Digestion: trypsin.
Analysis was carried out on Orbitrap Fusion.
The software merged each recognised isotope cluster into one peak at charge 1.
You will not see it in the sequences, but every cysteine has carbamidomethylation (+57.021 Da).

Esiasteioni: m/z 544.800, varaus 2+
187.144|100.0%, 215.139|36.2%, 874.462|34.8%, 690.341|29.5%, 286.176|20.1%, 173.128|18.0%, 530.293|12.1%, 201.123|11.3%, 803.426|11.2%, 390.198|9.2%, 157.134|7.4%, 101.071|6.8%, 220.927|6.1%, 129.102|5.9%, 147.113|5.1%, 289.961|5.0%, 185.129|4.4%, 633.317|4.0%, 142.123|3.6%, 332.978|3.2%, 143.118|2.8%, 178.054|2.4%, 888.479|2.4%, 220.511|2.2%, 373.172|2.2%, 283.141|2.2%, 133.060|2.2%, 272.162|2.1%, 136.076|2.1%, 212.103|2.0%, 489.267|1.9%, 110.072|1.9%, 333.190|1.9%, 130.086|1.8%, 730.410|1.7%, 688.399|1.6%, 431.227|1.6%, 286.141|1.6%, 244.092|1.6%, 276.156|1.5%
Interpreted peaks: 129.10: y1-H2O; 130.09: y1-NH3; 147.11: y1; 157.13: internal-IA-CO; 185.13: internal-IA; 187.14: a2; 215.14: b2; 244.09: internal-NE; 276.16: y2; 286.18: b3; 373.17: y3-NH3; 390.20: y3; 489.27: y4; 633.32: y6; 690.34: y7; 803.43: y8; 874.46: y9
Plausible peptides:
* TIALGGSVNEK, confident
Modified residues: none
Formula: C46H81N13O17
Calculated monoisotopic mass: 1087.5873 Da
Share of listed intensity explained: 74%
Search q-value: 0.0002
Measured neutral mass: 1087.585 Da